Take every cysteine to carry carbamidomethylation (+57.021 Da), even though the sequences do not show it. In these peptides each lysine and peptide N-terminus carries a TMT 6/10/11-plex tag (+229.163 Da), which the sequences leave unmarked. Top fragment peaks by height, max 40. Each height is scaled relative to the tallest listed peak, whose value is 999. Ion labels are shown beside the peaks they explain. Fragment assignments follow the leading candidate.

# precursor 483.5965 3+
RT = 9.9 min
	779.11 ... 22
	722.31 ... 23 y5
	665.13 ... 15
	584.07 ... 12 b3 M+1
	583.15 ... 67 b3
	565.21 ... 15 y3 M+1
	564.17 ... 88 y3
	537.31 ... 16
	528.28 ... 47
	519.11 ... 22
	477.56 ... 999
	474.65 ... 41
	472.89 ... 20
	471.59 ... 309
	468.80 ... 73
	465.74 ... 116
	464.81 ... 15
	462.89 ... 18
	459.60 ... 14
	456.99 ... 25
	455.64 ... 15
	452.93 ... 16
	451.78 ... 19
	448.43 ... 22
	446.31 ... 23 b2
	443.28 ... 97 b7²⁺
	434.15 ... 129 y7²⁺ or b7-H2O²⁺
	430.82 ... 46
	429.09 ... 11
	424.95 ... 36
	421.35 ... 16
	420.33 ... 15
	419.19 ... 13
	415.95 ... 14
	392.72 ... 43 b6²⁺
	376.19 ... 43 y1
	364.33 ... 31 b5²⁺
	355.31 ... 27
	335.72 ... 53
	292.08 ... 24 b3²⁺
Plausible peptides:
1. SEHSGGTSTK (99%)
Precursor error: +0.3 ppm; Share of listed intensity explained: 22%; Bond coverage: 6 of 9; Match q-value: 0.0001; Species: Mus musculus

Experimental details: Source organism: Mus musculus. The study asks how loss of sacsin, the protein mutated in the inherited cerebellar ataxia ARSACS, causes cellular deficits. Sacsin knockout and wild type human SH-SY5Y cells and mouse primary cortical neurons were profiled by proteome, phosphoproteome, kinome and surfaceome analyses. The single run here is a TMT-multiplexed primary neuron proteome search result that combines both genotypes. Digestion enzyme: trypsin. Fragmented using CID. MS2 resolution: low (0.5 m/z tolerance).